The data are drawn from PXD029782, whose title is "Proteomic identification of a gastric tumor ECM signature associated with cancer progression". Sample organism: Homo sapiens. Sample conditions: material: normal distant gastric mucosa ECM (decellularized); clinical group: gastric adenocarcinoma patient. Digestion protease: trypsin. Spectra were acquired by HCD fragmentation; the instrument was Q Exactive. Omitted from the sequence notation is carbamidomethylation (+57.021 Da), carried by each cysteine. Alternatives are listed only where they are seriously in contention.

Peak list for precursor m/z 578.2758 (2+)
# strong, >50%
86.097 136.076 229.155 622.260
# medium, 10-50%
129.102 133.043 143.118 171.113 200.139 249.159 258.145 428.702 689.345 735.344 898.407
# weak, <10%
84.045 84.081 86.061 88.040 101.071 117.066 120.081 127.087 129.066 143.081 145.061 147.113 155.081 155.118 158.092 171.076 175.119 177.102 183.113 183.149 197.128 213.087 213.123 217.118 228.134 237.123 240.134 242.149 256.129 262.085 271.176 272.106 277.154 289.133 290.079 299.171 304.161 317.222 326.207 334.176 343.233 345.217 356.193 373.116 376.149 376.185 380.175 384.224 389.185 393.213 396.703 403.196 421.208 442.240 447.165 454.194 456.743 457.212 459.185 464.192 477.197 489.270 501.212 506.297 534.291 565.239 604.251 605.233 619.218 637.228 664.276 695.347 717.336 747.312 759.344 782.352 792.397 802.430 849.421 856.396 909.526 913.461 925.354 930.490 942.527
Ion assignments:
ion	m/z
y1 +R	175.119
y2 +E	304.161
y3 +C	464.192
y4 +T	565.239
y5 +G	622.260
y6 +L	735.344
y7 +Y	898.407
b2 +SG	145.061
b3 +L	258.145
b4 +Y	421.208
b5 +L	534.291
y1-NH3	158.092
y3-NH3	447.165
y5-H2O	604.251
y5-NH3	605.233
y6-H2O	717.336
b3-H2O	240.134
b4-H2O	403.196
a2	117.066
a4	393.213
a5	506.297
internal-GL-CO	143.118
internal-GL	171.113
internal-LY-CO	249.159
internal-TC	262.085
internal-LY	277.154
internal-CE	290.079
internal-GLY	334.176
immonium E-H2O	84.045
immonium L/I	86.097
immonium C(cam)	133.043
immonium Y	136.076
Top hit: SGLYLGTCER
Assignment confidence: 99%
Formula: C48H78N14O17S
Calculated monoisotopic mass: 1154.5390 Da
Explained intensity: 56%
Observed mass: 1154.537 Da